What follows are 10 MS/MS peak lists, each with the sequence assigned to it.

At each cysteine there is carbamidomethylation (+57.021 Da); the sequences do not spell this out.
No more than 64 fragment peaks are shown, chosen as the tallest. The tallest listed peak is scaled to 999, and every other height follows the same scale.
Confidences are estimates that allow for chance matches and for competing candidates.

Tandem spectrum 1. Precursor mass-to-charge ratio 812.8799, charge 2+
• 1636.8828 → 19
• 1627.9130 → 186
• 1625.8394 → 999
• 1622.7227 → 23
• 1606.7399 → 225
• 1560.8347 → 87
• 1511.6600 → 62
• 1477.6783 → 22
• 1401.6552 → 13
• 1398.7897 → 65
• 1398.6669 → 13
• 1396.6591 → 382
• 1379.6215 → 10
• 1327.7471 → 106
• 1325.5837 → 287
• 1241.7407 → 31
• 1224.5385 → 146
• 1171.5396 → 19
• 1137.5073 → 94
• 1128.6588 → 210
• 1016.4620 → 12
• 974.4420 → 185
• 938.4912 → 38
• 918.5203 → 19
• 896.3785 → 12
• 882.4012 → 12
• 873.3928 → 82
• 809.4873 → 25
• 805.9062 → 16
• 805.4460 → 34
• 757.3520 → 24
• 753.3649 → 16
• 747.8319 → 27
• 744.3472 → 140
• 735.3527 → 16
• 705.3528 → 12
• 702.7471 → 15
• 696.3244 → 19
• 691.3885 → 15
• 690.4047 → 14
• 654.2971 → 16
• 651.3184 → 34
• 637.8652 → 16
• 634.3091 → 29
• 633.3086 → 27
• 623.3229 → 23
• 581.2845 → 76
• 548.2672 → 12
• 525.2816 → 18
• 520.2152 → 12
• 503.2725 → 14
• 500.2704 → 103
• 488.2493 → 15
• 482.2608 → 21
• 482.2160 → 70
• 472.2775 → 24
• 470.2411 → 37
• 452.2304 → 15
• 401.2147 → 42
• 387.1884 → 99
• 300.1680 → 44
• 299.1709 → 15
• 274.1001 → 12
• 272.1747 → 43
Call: IWTSYTEYVFCR
Certainty: firm
Elemental formula: C76H105N17O21S
Monoisotopic mass: 1623.7392 Da
Precursor error: +3.7 ppm
Matched intensity: 31%
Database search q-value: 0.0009
Stretches of unproven order: F10-R12
Assigned peaks:
• 1636.8828 → 19 (?)
• 1627.9130 → 186 (?)
• 1625.8394 → 999 (?)
• 1622.7227 → 23 (?)
• 1606.7399 → 225 (?)
• 1560.8347 → 87 (?)
• 1511.6600 → 62 (y11)
• 1477.6783 → 22 (?)
• 1401.6552 → 13 (?)
• 1398.7897 → 65 (?)
• 1398.6669 → 13 (?)
• 1396.6591 → 382 (?)
• 1379.6215 → 10 (?)
• 1327.7471 → 106 (?)
• 1325.5837 → 287 (y10)
• 1241.7407 → 31 (?)
• 1224.5385 → 146 (y9)
• 1171.5396 → 19 (?)
• 1137.5073 → 94 (y8)
• 1128.6588 → 210 (?)
• 1016.4620 → 12 (?)
• 974.4420 → 185 (y7)
• 938.4912 → 38 (?)
• 918.5203 → 19 (?)
• 896.3785 → 12 (?)
• 882.4012 → 12 (?)
• 873.3928 → 82 (y6)
• 809.4873 → 25 (?)
• 805.9062 → 16 (?)
• 805.4460 → 34 (?)
• 757.3520 → 24 (?)
• 753.3649 → 16 (?)
• 747.8319 → 27 (y11-NH3++)
• 744.3472 → 140 (y5)
• 735.3527 → 16 (?)
• 705.3528 → 12 (?)
• 702.7471 → 15 (?)
• 696.3244 → 19 (?)
• 691.3885 → 15 (?)
• 690.4047 → 14 (?)
• 654.2971 → 16 (y10-H2O++)
• 651.3184 → 34 (b5)
• 637.8652 → 16 (?)
• 634.3091 → 29 (?)
• 633.3086 → 27 (b5-H2O)
• 623.3229 → 23 (?)
• 581.2845 → 76 (y4)
• 548.2672 → 12 (?)
• 525.2816 → 18 (?)
• 520.2152 → 12 (?)
• 503.2725 → 14 (?)
• 500.2704 → 103 (?)
• 488.2493 → 15 (b4)
• 482.2608 → 21 (?)
• 482.2160 → 70 (y3)
• 472.2775 → 24 (?)
• 470.2411 → 37 (b4-H2O)
• 452.2304 → 15 (?)
• 401.2147 → 42 (b3)
• 387.1884 → 99 (?)
• 300.1680 → 44 (b2)
• 299.1709 → 15 (?)
• 274.1001 → 12 (?)
• 272.1747 → 43 (a2)

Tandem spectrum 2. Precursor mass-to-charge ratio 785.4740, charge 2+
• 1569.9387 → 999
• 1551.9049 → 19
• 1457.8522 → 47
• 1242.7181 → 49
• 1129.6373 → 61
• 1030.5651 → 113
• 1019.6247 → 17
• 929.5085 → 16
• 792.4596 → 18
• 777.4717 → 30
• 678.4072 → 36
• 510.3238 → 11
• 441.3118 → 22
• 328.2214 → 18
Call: ITILVTHQLQYLK
Certainty: firm
Elemental formula: C74H124N18O19
Monoisotopic mass: 1568.9290 Da
Precursor error: +2.8 ppm
Matched intensity: 93%
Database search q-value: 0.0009
Stretches of unproven order: I1-T2, Q8-L9, Q10-K13
Assigned peaks:
• 1569.9387 → 999 (precursor)
• 1551.9049 → 19 (?)
• 1457.8522 → 47 (?)
• 1242.7181 → 49 (y10)
• 1129.6373 → 61 (y9)
• 1030.5651 → 113 (y8)
• 1019.6247 → 17 (b9)
• 929.5085 → 16 (y7)
• 792.4596 → 18 (y6)
• 777.4717 → 30 (?)
• 678.4072 → 36 (y11++)
• 510.3238 → 11 (b9++)
• 441.3118 → 22 (b4)
• 328.2214 → 18 (b3)

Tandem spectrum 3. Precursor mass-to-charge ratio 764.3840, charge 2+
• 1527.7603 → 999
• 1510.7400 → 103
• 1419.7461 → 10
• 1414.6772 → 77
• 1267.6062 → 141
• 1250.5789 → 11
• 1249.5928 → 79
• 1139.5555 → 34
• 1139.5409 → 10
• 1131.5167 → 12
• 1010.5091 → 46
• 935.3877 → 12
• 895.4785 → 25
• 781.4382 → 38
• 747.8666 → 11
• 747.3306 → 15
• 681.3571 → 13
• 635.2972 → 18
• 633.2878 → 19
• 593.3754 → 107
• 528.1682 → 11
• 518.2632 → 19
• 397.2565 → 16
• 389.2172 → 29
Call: LFQEDNGMPVHLK
Certainty: firm
Elemental formula: C68H106N18O20S
Monoisotopic mass: 1526.7551 Da
Precursor error: -1.1 ppm
Matched intensity: 90%
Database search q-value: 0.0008
Stretches of unproven order: G7-M8, P9-V10, H11-K13
Assigned peaks:
• 1527.7603 → 999 (precursor)
• 1510.7400 → 103 (?)
• 1419.7461 → 10 (?)
• 1414.6772 → 77 (y12)
• 1267.6062 → 141 (y11)
• 1250.5789 → 11 (b11-H2O)
• 1249.5928 → 79 (y11-H2O)
• 1139.5555 → 34 (y10)
• 1139.5409 → 10 (?)
• 1131.5167 → 12 (b10)
• 1010.5091 → 46 (y9)
• 935.3877 → 12 (b8)
• 895.4785 → 25 (y8)
• 781.4382 → 38 (y7)
• 747.8666 → 11 (?)
• 747.3306 → 15 (b6)
• 681.3571 → 13 (?)
• 635.2972 → 18 (?)
• 633.2878 → 19 (b5)
• 593.3754 → 107 (y5)
• 528.1682 → 11 (?)
• 518.2632 → 19 (b4)
• 397.2565 → 16 (y3)
• 389.2172 → 29 (b3)

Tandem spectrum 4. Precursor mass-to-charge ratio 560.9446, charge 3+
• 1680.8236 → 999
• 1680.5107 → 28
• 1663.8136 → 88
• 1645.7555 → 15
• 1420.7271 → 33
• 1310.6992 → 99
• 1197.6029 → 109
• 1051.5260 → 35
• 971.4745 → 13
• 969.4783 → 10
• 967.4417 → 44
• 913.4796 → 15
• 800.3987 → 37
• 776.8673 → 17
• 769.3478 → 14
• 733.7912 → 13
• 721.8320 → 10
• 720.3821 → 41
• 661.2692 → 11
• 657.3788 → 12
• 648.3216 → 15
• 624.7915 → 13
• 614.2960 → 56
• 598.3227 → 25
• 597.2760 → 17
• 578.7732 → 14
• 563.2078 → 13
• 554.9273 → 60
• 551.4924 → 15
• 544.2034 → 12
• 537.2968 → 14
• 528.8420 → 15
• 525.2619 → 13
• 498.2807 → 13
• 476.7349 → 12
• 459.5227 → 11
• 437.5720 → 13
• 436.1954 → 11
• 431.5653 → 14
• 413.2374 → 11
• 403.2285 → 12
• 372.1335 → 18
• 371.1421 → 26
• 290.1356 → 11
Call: (pyro)-QMQLFHLSVSSQHR
Certainty: good
Elemental formula: C73H113N23O21S
Monoisotopic mass: 1679.8202 Da
Precursor error: -4.9 ppm
Matched intensity: 68%
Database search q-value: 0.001
Stretches of unproven order: Q1-Q3, F5-H6, S8-V9, S10-R14
Assigned peaks:
• 1680.8236 → 999 (precursor)
• 1680.5107 → 28 (?)
• 1663.8136 → 88 (?)
• 1645.7555 → 15 (?)
• 1420.7271 → 33 (y12-H2O)
• 1310.6992 → 99 (y11)
• 1197.6029 → 109 (y10)
• 1051.5260 → 35 (?)
• 971.4745 → 13 (?)
• 969.4783 → 10 (?)
• 967.4417 → 44 (?)
• 913.4796 → 15 (y8)
• 800.3987 → 37 (y7)
• 776.8673 → 17 (?)
• 769.3478 → 14 (?)
• 733.7912 → 13 (?)
• 721.8320 → 10 (?)
• 720.3821 → 41 (?)
• 661.2692 → 11 (?)
• 657.3788 → 12 (?)
• 648.3216 → 15 (?)
• 624.7915 → 13 (?)
• 614.2960 → 56 (y5)
• 598.3227 → 25 (?)
• 597.2760 → 17 (y5-NH3)
• 578.7732 → 14 (?)
• 563.2078 → 13 (?)
• 554.9273 → 60 (?)
• 551.4924 → 15 (?)
• 544.2034 → 12 (?)
• 537.2968 → 14 (?)
• 528.8420 → 15 (?)
• 525.2619 → 13 (b9-H2O++)
• 498.2807 → 13 (?)
• 476.7349 → 12 (?)
• 459.5227 → 11 (?)
• 437.5720 → 13 (y11+++)
• 436.1954 → 11 (?)
• 431.5653 → 14 (?)
• 413.2374 → 11 (?)
• 403.2285 → 12 (?)
• 372.1335 → 18 (?)
• 371.1421 → 26 (b3)
• 290.1356 → 11 (?)

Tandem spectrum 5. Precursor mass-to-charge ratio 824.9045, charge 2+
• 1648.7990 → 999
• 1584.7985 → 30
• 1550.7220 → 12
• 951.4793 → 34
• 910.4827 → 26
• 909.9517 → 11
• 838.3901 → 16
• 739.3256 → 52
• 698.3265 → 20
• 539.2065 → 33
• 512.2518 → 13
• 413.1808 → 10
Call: VPEWWLVTVGCM(ox)R
Certainty: good
Elemental formula: C75H113N19O19S2
Monoisotopic mass: 1647.7902 Da
Precursor error: +2.6 ppm
Matched intensity: 95%
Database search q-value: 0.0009
Stretches of unproven order: V1-W4, T8-V9, G10-R13
Assigned peaks:
• 1648.7990 → 999 (precursor)
• 1584.7985 → 30 (?)
• 1550.7220 → 12 (?)
• 951.4793 → 34 (y8)
• 910.4827 → 26 (b7)
• 909.9517 → 11 (?)
• 838.3901 → 16 (y7)
• 739.3256 → 52 (y6)
• 698.3265 → 20 (b5)
• 539.2065 → 33 (y4)
• 512.2518 → 13 (b4)
• 413.1808 → 10 (?)

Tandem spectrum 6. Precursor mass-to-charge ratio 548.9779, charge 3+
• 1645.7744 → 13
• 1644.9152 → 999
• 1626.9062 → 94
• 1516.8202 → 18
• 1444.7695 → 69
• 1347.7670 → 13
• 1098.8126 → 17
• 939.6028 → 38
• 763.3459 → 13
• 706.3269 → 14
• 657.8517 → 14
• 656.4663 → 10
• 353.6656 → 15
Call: KDHSHTPWIVIIAK
Certainty: good
Elemental formula: C77H121N21O19
Monoisotopic mass: 1643.9148 Da
Precursor error: -1.8 ppm
Matched intensity: 84%
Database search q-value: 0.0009
Stretches of unproven order: D2-T6, P7-W8, I9-I11, I12-K14
Assigned peaks:
• 1645.7744 → 13 (?)
• 1644.9152 → 999 (precursor)
• 1626.9062 → 94 (?)
• 1516.8202 → 18 (y13)
• 1444.7695 → 69 (?)
• 1347.7670 → 13 (?)
• 1098.8126 → 17 (?)
• 939.6028 → 38 (y8)
• 763.3459 → 13 (?)
• 706.3269 → 14 (b6)
• 657.8517 → 14 (b11++)
• 656.4663 → 10 (y6)
• 353.6656 → 15 (b6++)

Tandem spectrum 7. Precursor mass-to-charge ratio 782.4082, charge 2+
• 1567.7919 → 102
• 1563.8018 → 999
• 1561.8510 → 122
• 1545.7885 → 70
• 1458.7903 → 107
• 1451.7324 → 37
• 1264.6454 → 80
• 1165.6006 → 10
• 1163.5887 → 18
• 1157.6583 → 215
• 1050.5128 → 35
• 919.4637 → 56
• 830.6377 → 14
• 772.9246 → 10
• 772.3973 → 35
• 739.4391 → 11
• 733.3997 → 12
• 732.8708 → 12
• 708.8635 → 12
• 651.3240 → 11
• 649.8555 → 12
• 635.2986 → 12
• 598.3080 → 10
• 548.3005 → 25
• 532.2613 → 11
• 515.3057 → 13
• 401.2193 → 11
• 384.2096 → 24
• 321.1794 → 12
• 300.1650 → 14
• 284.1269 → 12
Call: IWTLMFSHNISSK
Certainty: good
Elemental formula: C72H110N18O19S
Monoisotopic mass: 1562.7915 Da
Precursor error: +6.6 ppm
Matched intensity: 60%
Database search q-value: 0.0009
Stretches of unproven order: I1-W2, S7-H8, N9-I10, S11-K13
Assigned peaks:
• 1567.7919 → 102 (?)
• 1563.8018 → 999 (precursor)
• 1561.8510 → 122 (?)
• 1545.7885 → 70 (?)
• 1458.7903 → 107 (?)
• 1451.7324 → 37 (?)
• 1264.6454 → 80 (y11)
• 1165.6006 → 10 (?)
• 1163.5887 → 18 (y10)
• 1157.6583 → 215 (?)
• 1050.5128 → 35 (y9)
• 919.4637 → 56 (y8)
• 830.6377 → 14 (?)
• 772.9246 → 10 (?)
• 772.3973 → 35 (y7)
• 739.4391 → 11 (?)
• 733.3997 → 12 (?)
• 732.8708 → 12 (?)
• 708.8635 → 12 (?)
• 651.3240 → 11 (?)
• 649.8555 → 12 (?)
• 635.2986 → 12 (?)
• 598.3080 → 10 (?)
• 548.3005 → 25 (y5)
• 532.2613 → 11 (?)
• 515.3057 → 13 (?)
• 401.2193 → 11 (b3)
• 384.2096 → 24 (?)
• 321.1794 → 12 (y3)
• 300.1650 → 14 (b2)
• 284.1269 → 12 (?)

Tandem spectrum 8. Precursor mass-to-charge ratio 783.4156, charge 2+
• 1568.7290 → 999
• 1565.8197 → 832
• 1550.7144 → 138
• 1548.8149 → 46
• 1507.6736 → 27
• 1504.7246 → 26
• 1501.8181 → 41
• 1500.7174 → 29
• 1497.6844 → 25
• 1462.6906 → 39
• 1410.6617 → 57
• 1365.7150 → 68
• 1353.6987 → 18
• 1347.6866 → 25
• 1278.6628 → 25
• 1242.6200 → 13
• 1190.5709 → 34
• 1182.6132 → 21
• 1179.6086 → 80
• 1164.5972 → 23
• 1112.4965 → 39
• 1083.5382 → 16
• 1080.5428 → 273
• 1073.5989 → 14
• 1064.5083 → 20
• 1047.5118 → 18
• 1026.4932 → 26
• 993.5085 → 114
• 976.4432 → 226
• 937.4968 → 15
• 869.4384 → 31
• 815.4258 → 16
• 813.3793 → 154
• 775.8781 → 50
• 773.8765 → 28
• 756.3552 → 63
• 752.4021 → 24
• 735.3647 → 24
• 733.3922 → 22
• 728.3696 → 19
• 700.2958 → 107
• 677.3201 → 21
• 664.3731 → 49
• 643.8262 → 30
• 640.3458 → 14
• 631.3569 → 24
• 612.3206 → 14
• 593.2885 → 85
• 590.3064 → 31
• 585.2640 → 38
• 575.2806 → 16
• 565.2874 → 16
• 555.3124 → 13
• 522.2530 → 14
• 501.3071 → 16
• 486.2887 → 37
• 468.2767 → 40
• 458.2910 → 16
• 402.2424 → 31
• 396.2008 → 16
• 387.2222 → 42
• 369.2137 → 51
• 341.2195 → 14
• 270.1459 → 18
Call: TVSVVSGGQSYVLNR
Certainty: firm
Elemental formula: C67H112N20O23
Monoisotopic mass: 1564.8209 Da
Precursor error: -2.7 ppm
Matched intensity: 40%
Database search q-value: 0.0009
Stretches of unproven order: T1-V2, G7-Q9, L13-R15
Assigned peaks:
• 1568.7290 → 999 (?)
• 1565.8197 → 832 (precursor)
• 1550.7144 → 138 (?)
• 1548.8149 → 46 (?)
• 1507.6736 → 27 (?)
• 1504.7246 → 26 (?)
• 1501.8181 → 41 (?)
• 1500.7174 → 29 (?)
• 1497.6844 → 25 (?)
• 1462.6906 → 39 (?)
• 1410.6617 → 57 (?)
• 1365.7150 → 68 (y13)
• 1353.6987 → 18 (?)
• 1347.6866 → 25 (y13-H2O)
• 1278.6628 → 25 (y12)
• 1242.6200 → 13 (?)
• 1190.5709 → 34 (?)
• 1182.6132 → 21 (?)
• 1179.6086 → 80 (y11)
• 1164.5972 → 23 (b12)
• 1112.4965 → 39 (?)
• 1083.5382 → 16 (?)
• 1080.5428 → 273 (y10)
• 1073.5989 → 14 (?)
• 1064.5083 → 20 (?)
• 1047.5118 → 18 (b11-H2O)
• 1026.4932 → 26 (?)
• 993.5085 → 114 (y9)
• 976.4432 → 226 (?)
• 937.4968 → 15 (?)
• 869.4384 → 31 (?)
• 815.4258 → 16 (b9)
• 813.3793 → 154 (?)
• 775.8781 → 50 (?)
• 773.8765 → 28 (?)
• 756.3552 → 63 (?)
• 752.4021 → 24 (?)
• 735.3647 → 24 (?)
• 733.3922 → 22 (y6-H2O)
• 728.3696 → 19 (?)
• 700.2958 → 107 (?)
• 677.3201 → 21 (?)
• 664.3731 → 49 (y5)
• 643.8262 → 30 (?)
• 640.3458 → 14 (?)
• 631.3569 → 24 (?)
• 612.3206 → 14 (?)
• 593.2885 → 85 (?)
• 590.3064 → 31 (y11++)
• 585.2640 → 38 (?)
• 575.2806 → 16 (?)
• 565.2874 → 16 (?)
• 555.3124 → 13 (b6-H2O)
• 522.2530 → 14 (?)
• 501.3071 → 16 (y4)
• 486.2887 → 37 (b5)
• 468.2767 → 40 (b5-H2O)
• 458.2910 → 16 (?)
• 402.2424 → 31 (y3)
• 396.2008 → 16 (?)
• 387.2222 → 42 (b4)
• 369.2137 → 51 (b4-H2O)
• 341.2195 → 14 (?)
• 270.1459 → 18 (b3-H2O)

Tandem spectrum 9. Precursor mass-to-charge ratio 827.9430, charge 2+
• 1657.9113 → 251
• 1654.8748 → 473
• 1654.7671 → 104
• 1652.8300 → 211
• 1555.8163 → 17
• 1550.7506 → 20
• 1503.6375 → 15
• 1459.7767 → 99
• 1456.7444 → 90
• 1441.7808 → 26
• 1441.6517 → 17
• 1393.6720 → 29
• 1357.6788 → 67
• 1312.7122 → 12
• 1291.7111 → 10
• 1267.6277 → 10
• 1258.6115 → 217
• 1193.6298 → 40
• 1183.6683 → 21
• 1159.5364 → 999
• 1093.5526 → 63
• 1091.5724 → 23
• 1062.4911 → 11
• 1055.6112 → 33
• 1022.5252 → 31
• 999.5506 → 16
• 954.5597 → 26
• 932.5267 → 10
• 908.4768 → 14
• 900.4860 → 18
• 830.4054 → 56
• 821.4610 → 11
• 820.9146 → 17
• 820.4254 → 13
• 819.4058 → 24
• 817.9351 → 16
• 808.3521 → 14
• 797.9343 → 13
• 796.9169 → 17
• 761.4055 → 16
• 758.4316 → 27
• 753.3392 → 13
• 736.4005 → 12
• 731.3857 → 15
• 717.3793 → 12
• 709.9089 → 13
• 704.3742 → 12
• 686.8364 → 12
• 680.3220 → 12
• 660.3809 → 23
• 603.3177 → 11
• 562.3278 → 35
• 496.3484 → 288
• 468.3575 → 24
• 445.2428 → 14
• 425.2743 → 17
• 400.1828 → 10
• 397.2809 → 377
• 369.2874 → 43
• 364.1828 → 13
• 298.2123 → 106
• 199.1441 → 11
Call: YVTVVANFGETVVEK
Certainty: good
Elemental formula: C76H119N17O24
Monoisotopic mass: 1653.8614 Da
Precursor error: +6.1 ppm
Matched intensity: 16%
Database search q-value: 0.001
Stretches of unproven order: Y1-T3, E10-K15
Assigned peaks:
• 1657.9113 → 251 (?)
• 1654.8748 → 473 (precursor)
• 1654.7671 → 104 (?)
• 1652.8300 → 211 (?)
• 1555.8163 → 17 (?)
• 1550.7506 → 20 (?)
• 1503.6375 → 15 (?)
• 1459.7767 → 99 (?)
• 1456.7444 → 90 (?)
• 1441.7808 → 26 (?)
• 1441.6517 → 17 (?)
• 1393.6720 → 29 (?)
• 1357.6788 → 67 (?)
• 1312.7122 → 12 (?)
• 1291.7111 → 10 (y12)
• 1267.6277 → 10 (?)
• 1258.6115 → 217 (?)
• 1193.6298 → 40 (?)
• 1183.6683 → 21 (?)
• 1159.5364 → 999 (?)
• 1093.5526 → 63 (y10)
• 1091.5724 → 23 (?)
• 1062.4911 → 11 (?)
• 1055.6112 → 33 (?)
• 1022.5252 → 31 (y9)
• 999.5506 → 16 (?)
• 954.5597 → 26 (?)
• 932.5267 → 10 (?)
• 908.4768 → 14 (y8)
• 900.4860 → 18 (?)
• 830.4054 → 56 (?)
• 821.4610 → 11 (?)
• 820.9146 → 17 (?)
• 820.4254 → 13 (?)
• 819.4058 → 24 (?)
• 817.9351 → 16 (?)
• 808.3521 → 14 (?)
• 797.9343 → 13 (?)
• 796.9169 → 17 (?)
• 761.4055 → 16 (y7)
• 758.4316 → 27 (?)
• 753.3392 → 13 (?)
• 736.4005 → 12 (?)
• 731.3857 → 15 (?)
• 717.3793 → 12 (?)
• 709.9089 → 13 (?)
• 704.3742 → 12 (y6)
• 686.8364 → 12 (?)
• 680.3220 → 12 (?)
• 660.3809 → 23 (?)
• 603.3177 → 11 (?)
• 562.3278 → 35 (b5)
• 496.3484 → 288 (?)
• 468.3575 → 24 (?)
• 445.2428 → 14 (b4-H2O)
• 425.2743 → 17 (?)
• 400.1828 → 10 (?)
• 397.2809 → 377 (?)
• 369.2874 → 43 (?)
• 364.1828 → 13 (b3)
• 298.2123 → 106 (?)
• 199.1441 → 11 (?)

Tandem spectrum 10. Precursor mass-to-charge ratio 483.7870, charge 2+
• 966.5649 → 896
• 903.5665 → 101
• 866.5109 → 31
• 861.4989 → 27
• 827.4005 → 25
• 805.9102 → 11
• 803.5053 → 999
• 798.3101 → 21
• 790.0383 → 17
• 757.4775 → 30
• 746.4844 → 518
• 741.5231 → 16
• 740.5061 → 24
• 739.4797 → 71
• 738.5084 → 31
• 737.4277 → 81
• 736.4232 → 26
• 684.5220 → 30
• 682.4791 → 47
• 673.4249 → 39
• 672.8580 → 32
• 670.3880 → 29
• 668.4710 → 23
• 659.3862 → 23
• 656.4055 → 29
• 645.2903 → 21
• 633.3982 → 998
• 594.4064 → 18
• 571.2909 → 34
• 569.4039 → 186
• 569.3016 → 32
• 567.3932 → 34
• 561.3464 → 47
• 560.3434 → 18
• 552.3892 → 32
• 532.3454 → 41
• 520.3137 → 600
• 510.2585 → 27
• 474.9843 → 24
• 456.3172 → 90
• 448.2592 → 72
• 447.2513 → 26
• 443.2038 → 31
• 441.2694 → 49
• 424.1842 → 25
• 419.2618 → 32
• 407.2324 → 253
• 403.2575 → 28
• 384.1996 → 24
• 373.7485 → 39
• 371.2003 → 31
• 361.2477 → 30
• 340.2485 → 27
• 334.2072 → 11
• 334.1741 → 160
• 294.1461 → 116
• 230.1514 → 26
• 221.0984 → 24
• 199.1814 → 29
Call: YGLLILM(ox)K
Certainty: firm
Elemental formula: C46H79N9O11S
Monoisotopic mass: 965.5620 Da
Precursor error: -2.6 ppm
Matched intensity: 79%
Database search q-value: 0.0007
Stretches of unproven order: M7-K8
Assigned peaks:
• 966.5649 → 896 (precursor)
• 903.5665 → 101 (?)
• 866.5109 → 31 (?)
• 861.4989 → 27 (?)
• 827.4005 → 25 (?)
• 805.9102 → 11 (?)
• 803.5053 → 999 (y7)
• 798.3101 → 21 (?)
• 790.0383 → 17 (?)
• 757.4775 → 30 (?)
• 746.4844 → 518 (y6)
• 741.5231 → 16 (?)
• 740.5061 → 24 (?)
• 739.4797 → 71 (?)
• 738.5084 → 31 (?)
• 737.4277 → 81 (?)
• 736.4232 → 26 (?)
• 684.5220 → 30 (?)
• 682.4791 → 47 (y6-CH4SO)
• 673.4249 → 39 (b6)
• 672.8580 → 32 (?)
• 670.3880 → 29 (?)
• 668.4710 → 23 (?)
• 659.3862 → 23 (?)
• 656.4055 → 29 (?)
• 645.2903 → 21 (?)
• 633.3982 → 998 (y5)
• 594.4064 → 18 (?)
• 571.2909 → 34 (?)
• 569.4039 → 186 (y5-CH4SO)
• 569.3016 → 32 (?)
• 567.3932 → 34 (?)
• 561.3464 → 47 (?)
• 560.3434 → 18 (b5)
• 552.3892 → 32 (?)
• 532.3454 → 41 (a5)
• 520.3137 → 600 (y4)
• 510.2585 → 27 (?)
• 474.9843 → 24 (?)
• 456.3172 → 90 (y4-CH4SO)
• 448.2592 → 72 (?)
• 447.2513 → 26 (b4)
• 443.2038 → 31 (?)
• 441.2694 → 49 (?)
• 424.1842 → 25 (?)
• 419.2618 → 32 (a4)
• 407.2324 → 253 (y3)
• 403.2575 → 28 (?)
• 384.1996 → 24 (?)
• 373.7485 → 39 (y6++)
• 371.2003 → 31 (?)
• 361.2477 → 30 (?)
• 340.2485 → 27 (?)
• 334.2072 → 11 (?)
• 334.1741 → 160 (b3)
• 294.1461 → 116 (y2)
• 230.1514 → 26 (y2-CH4SO)
• 221.0984 → 24 (?)
• 199.1814 → 29 (?)

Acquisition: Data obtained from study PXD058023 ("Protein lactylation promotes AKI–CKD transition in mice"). Organism: Mus musculus. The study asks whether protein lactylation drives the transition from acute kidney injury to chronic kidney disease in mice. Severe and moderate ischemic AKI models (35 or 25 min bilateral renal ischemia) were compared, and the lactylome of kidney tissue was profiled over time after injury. The proteins had been digested by trypsin. Instrument | timsTOF Pro. Peaks come from MaxQuant's processed lists, in which most multiply charged fragments are given as 1+.